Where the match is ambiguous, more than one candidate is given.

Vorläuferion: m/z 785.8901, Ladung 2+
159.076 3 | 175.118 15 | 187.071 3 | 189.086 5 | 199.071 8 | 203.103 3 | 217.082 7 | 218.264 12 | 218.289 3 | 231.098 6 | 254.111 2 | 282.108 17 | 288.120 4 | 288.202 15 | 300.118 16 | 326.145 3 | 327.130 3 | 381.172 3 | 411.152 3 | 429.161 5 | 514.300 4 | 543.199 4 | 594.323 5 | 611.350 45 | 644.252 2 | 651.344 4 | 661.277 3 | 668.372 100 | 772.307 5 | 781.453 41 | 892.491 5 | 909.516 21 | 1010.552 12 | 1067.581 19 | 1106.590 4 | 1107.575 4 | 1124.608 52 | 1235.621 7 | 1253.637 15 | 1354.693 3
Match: DTTEGGTQIGPPEIR [99%]
Theoretical neutral mass: 1569.7635 Da; Error: +1.4 ppm; Protein: Protein AHNAK2 (AHNAK2, Q8IVF2); Position in protein: 469-483; Protein's organism: Homo sapiens
Labelled peaks: y6 668.372 | y11 1124.608 | y5 611.350 | y7 781.453 | y8 909.516 | y10 1067.581 | b3-H2O 300.118 | y12 1253.637 | y2 288.202 | y1 175.118 | y9 1010.552 | b2-H2O 199.071 | y12-H2O 1235.621 | b2 217.082 | int(TE) 231.098 | a2 189.086 | y5-NH3 594.323 | b4-H2O 429.161 | b8-H2O 772.307 | y8-NH3 892.491 | y11-H2O 1106.590 | y6-NH3 651.344 | int(TEG) 288.120 | y11-NH3 1107.575 | y4 514.300 | b6-H2O 543.199 | int(TT) 203.103 | int(EG) 187.071 | y13 1354.693 | int(GT) 159.076 | b7-H2O 644.252

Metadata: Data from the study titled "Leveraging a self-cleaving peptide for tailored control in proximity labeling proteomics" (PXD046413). The sample was obtained from Homo sapiens. The sample: material: cells; extract: streptavidin pull-down of biotinylated proteins. Digest: trypsin. Measurements were performed with Q Exactive HF as the instrument. The software merged each recognised isotope cluster into one peak at charge 1.